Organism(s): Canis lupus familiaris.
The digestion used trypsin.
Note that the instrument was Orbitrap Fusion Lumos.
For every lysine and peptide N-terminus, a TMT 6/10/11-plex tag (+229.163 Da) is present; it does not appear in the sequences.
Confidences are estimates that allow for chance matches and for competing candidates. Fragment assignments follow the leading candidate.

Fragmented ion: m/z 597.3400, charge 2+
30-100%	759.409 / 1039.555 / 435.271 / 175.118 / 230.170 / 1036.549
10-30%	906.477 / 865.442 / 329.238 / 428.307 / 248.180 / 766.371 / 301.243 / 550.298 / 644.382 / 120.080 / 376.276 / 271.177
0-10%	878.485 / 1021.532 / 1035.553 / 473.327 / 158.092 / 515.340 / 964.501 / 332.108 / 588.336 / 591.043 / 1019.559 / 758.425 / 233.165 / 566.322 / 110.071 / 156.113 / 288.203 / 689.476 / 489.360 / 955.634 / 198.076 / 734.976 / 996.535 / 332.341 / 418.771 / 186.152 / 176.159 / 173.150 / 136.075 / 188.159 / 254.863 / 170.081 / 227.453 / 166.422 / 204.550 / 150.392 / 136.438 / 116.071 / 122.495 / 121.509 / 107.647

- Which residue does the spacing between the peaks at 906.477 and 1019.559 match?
  With a residue mass of 113.084, leucine or isoleucine (L/I) matches the gap of 113.082.

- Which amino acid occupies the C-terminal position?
  R = arginine.

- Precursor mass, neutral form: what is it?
  1192.665 Da. Working: subtract the proton mass 1.00728 from the m/z, then multiply by 2.

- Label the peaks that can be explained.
  175.118 (y1 +R); 288.203 (y2 +L); 435.271 (y3 +F); 550.298 (y4 +D); 766.371 (y6 +SE); 865.442 (y7 +V); 329.238 (b1 +V); 428.307 (b2 +V); 515.340 (b3 +S); 644.382 (b4 +E); 759.409 (b5 +D); 906.477 (b6 +F); 1019.559 (b7 +L); 158.092 (y1-NH3); 271.177 (y2-NH3); 301.243 (a1); 878.485 (a6); 588.336 (p-H2O^2); 332.108 (internal SED); 120.080 (imm F); 230.170 (tag ion)

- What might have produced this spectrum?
  VVSEDFLR, 0.99

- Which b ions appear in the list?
  b1, b2, b3, b4, b5, b6 and b7.

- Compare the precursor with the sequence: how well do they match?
  Theory gives m/z 597.3400; the error is then 0.0 ppm.